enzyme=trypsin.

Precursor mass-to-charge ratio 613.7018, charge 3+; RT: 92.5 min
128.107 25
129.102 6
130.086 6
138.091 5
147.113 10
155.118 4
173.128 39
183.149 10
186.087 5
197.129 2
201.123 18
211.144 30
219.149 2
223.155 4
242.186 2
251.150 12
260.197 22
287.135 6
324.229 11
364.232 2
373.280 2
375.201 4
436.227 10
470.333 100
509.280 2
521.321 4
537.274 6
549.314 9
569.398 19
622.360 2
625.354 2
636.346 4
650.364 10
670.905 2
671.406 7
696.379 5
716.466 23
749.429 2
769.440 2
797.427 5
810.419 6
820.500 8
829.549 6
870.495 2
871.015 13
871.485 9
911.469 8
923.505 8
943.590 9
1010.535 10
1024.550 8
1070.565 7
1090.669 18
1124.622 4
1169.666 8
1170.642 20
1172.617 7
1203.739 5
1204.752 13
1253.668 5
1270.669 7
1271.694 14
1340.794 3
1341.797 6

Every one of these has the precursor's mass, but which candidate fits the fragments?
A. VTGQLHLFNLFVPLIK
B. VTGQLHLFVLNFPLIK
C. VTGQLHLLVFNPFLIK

A
Counting the matched b and y ions gives 17 for A, 12 for B and 10 for C.

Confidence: 0.99
Explained peaks:
- 129.10: y(1)-18
- 130.09: y(1)-17
- 147.11: y(1)
- 173.13: a(2)
- 183.15: internal PL-28
- 186.09: internal GQ
- 197.13: internal VP
- 201.12: b(2)
- 211.14: internal PL
- 223.16: internal LH-28
- 242.19: y(2)-18
- 251.15: internal LH
- 260.20: y(2)
- 287.14: internal TGQ
- 324.23: internal PLI
- 364.23: internal LHL
- 373.28: y(3)
- 375.20: internal LFN
- 436.23: internal GQLH
- 470.33: y(4)
- 569.40: y(5)
- 636.35: b(6)
- 670.91: y(11)^2+
- 716.47: y(6)
- 749.43: b(7)
- 829.55: y(7)
- 943.59: y(8)
- 1010.54: b(9)
- 1090.67: y(9)
- 1203.74: y(10)
- 1253.67: b(11)-17
- 1270.67: b(11)
- 1340.79: y(11)
- 1341.80: y(11) 13C